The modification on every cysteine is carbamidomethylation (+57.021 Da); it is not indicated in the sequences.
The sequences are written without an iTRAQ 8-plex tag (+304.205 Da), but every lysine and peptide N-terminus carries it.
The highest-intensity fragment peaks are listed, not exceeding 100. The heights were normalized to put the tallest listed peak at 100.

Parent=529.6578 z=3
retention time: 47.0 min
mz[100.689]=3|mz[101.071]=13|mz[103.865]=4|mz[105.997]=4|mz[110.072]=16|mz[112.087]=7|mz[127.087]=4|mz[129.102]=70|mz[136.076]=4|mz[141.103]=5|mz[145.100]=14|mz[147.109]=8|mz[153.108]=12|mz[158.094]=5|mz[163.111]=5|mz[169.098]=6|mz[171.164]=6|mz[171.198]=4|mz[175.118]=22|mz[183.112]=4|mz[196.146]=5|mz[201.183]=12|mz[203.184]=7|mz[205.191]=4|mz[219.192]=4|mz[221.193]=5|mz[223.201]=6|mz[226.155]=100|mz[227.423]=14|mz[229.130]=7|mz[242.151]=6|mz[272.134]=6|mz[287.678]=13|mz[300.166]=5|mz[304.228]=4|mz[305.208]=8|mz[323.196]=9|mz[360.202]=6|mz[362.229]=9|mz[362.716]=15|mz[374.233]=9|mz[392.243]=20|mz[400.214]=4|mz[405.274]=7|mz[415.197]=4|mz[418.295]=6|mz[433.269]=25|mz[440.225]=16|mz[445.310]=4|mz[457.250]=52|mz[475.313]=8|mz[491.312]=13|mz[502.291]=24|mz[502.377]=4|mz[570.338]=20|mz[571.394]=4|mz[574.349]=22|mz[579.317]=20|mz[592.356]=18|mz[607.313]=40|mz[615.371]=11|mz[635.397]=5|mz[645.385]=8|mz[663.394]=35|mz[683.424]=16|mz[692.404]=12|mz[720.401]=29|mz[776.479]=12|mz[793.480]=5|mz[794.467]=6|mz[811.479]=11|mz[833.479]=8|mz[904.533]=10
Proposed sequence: SVTALQLLPANR
ID confidence: very strong, 99%
Modified residues: only the fixed ones; Monoisotopic mass: 1585.9458 Da; Intensity explained: 35%; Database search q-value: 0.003; From protein: Synaptic vesicle membrane protein VAT-1 homolog (VAT1, A0A452EGM8); Precursor neutral mass: 1585.952 Da; Residues the ladder does not order: A10-N11
Peak identities: 457.25 is y4; 663.39 is b4; 175.12 is y1; 574.35 is b3-H2O; 570.34 is y5; 392.24 is b1; 592.36 is b3; 440.23 is y4-NH3; 683.42 is y6; 101.07 is Q immonium; 491.31 is b2; 776.48 is b5; 811.48 is y7; 904.53 is b6; 645.39 is b4-H2O; 112.09 is R-NH3 immonium; 229.13 is y4^2; 272.13 is y2-NH3; 360.20 is y3; 794.47 is y7-NH3; 158.09 is y1-NH3; 635.40 is a4

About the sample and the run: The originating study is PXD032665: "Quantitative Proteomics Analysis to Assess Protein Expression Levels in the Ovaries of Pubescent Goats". Sample origin: Capra hircus. Sample details: strain: Anhui white goat; material: ovary; itraq mix: prepubertal and pubertal ovaries. The enzyme used for digestion was trypsin. For these measurements the instrument was Q Exactive HF.